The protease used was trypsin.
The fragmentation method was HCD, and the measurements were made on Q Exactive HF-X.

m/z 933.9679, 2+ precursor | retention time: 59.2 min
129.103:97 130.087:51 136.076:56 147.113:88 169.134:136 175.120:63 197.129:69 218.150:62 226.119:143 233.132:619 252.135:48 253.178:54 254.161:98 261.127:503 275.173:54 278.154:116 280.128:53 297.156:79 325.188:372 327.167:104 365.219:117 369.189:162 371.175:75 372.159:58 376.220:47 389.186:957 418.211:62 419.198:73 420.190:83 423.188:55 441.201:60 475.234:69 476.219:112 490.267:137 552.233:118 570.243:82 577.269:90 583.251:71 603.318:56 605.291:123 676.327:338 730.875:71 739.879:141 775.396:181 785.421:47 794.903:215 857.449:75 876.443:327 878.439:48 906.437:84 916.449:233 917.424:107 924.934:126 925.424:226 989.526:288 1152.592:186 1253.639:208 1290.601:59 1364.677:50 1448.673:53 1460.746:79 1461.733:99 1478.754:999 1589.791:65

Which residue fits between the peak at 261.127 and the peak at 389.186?
The spacing comes out at 128.059. That corresponds to glutamine (Q), residue mass 128.059.

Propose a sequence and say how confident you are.
M(ox)IQPQTYLTVADNTGAK, 0.99

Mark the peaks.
{"y_1-H2O": 129.103, "y_1-NH3": 130.087, "Imm-Y": 136.076, "y_1": 147.113, "b_2-CH4SO": 197.129, "y_2": 218.150, "int. QP": 226.119, "a_2": 233.132, "b_2": 261.127, "y_3": 275.173, "b_3-CH4SO": 325.188, "int. PQT": 327.167, "b_3-H2O": 371.175, "b_3-NH3": 372.159, "y_4": 376.220, "b_3": 389.186, "y_5": 490.267, "int. PQTYL": 603.318, "y_6": 605.291, "y_7": 676.327, "y_14-H2O++": 730.875, "y_14++": 739.879, "y_8": 775.396, "y_15-H2O++": 794.903, "y_9": 876.443, "y_10": 989.526, "y_11": 1152.592, "y_12": 1253.639, "y_13-NH3": 1364.677, "y_14-H2O": 1460.746, "y_14-NH3": 1461.733, "y_14": 1478.754, "y_15-NH3": 1589.791}

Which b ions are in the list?
b2 and b3.

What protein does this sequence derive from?
50S ribosomal protein L14 (rpl14, D1J742), residues 1 to 17.

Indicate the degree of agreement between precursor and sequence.
Theory gives m/z 933.9669; the error is then +1.0 ppm.

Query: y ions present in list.
y1, y2, y3, y4, y5, y6, y7, y8, y9, y10, y11, y12 and y14.